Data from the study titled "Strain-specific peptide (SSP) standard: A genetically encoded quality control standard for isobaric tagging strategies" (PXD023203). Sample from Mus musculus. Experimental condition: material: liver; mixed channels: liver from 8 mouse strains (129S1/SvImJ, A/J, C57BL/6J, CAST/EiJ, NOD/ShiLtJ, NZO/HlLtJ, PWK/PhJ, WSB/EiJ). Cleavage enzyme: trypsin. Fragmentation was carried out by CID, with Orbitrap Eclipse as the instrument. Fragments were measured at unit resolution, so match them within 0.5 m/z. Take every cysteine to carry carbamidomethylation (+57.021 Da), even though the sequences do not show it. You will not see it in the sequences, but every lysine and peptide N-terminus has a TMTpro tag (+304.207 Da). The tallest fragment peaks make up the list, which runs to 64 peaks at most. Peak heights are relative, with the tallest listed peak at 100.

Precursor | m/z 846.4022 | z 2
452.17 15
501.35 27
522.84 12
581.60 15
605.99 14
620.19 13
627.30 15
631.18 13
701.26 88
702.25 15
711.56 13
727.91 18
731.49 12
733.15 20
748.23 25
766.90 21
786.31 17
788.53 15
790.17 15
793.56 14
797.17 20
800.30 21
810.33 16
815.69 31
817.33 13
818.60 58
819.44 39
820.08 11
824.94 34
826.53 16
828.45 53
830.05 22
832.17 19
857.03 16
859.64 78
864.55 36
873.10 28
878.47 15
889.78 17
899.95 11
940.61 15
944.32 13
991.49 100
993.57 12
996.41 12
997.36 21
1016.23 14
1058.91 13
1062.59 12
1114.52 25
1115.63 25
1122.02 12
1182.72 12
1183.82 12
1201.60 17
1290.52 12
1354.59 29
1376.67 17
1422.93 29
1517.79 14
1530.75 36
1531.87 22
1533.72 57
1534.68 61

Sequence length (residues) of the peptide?
Residue count: 11.

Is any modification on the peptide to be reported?
Nope.

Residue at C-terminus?
Arginine, R.

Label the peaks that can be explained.
y3 at 501.35; b2 at 620.19; y5 at 701.26; y5 M+1 at 702.25; b3 at 748.23; y8 at 944.32; b6 at 991.49; b7 at 1062.59; y10 at 1201.60; b9 at 1354.59; b10 at 1517.79

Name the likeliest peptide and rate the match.
- WEQAGDAEYYR [99%]

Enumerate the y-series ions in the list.
y3, y5, y8 and y10.